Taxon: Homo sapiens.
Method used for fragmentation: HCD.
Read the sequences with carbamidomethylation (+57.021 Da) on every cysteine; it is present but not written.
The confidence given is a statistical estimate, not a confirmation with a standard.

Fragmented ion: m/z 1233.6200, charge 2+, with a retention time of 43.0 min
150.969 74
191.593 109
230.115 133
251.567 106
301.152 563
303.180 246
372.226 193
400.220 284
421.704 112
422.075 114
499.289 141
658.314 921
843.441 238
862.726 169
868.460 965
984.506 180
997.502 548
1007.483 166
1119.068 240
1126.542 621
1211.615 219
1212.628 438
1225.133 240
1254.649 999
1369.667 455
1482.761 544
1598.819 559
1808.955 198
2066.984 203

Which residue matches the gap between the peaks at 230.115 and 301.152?
The interval measures 71.037 and matches alanine (A), residue mass 71.037.

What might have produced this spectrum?
TQAVVEEQVLDKEEPLPEEQR
Est. probability: 99%
Next best: none in contention

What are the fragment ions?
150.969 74 ?
191.593 109 ?
230.115 133 b2
251.567 106 ?
301.152 563 b3
303.180 246 y2
372.226 193 a4
400.220 284 b4
421.704 112 ?
422.075 114 ?
499.289 141 b5
658.314 921 y5
843.441 238 ?
862.726 169 ?
868.460 965 y7
984.506 180 b9
997.502 548 y8
1007.483 166 ?
1119.068 240 y19^2+
1126.542 621 y9
1211.615 219 ?
1212.628 438 b11
1225.133 240 precursor-NH3^2+
1254.649 999 y10
1369.667 455 y11
1482.761 544 y12
1598.819 559 b14
1808.955 198 b16
2066.984 203 y17

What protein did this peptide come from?
Band 4.1-like protein 2 (EPB41L2, O43491), residues 103 to 123.

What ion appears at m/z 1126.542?
The peak at m/z 1126.542 belongs to y9, i.e. the last 9 residues (EEPLPEEQR), charge 1+.

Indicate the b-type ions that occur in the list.
b2, b3, b4, b5, b9, b11, b14 and b16.

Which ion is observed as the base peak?
The signal at m/z 1254.649 corresponds to y10, namely the last 10 residues (KEEPLPEEQR), charge 1+.